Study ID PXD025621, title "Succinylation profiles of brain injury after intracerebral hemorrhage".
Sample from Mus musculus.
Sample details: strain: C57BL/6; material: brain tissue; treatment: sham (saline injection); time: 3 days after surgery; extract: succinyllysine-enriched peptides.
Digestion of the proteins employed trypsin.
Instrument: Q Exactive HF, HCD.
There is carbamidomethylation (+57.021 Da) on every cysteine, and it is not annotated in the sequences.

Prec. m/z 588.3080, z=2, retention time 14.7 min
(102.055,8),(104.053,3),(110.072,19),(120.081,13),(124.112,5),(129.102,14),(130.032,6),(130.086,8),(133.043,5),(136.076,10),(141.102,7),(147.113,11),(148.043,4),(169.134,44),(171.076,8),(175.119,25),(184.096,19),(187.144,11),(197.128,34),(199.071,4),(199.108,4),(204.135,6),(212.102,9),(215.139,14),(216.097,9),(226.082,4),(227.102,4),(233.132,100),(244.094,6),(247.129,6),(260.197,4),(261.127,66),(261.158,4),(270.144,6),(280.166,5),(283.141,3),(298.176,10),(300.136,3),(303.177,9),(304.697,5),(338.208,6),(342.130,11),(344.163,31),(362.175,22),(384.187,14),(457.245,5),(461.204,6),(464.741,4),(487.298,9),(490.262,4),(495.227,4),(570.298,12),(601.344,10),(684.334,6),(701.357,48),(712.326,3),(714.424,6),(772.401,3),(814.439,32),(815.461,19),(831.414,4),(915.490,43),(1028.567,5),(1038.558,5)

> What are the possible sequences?
M[Oxidation]LTINPSK[Succinyl]R
Confidence: 0.99

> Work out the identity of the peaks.
* 104.053 = imm M
* 175.119 = y1+
* 187.144 = int(LT-CO)
* 197.128 = b2-CH4SO+
* 212.102 = int(NP)
* 215.139 = int(LT)
* 233.132 = a2+
* 261.127 = b2+
* 298.176 = b3-CH4SO+
* 344.163 = b3-H2O+
* 362.175 = b3+
* 457.245 = b4-H2O+
* 490.262 = y3+
* 684.334 = y5-NH3+
* 701.357 = y5+
* 814.439 = y6+
* 915.490 = y7+
* 1028.567 = y8+

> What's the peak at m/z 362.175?
m/z 362.175 is assigned as b3+, that is, the first 3 residues (MLT), charge 1+.

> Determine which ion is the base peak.
At m/z 233.132 the ion is a2+, which denotes the first 2 residues (ML), charge 1+, minus CO.

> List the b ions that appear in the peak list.
b2 and b3.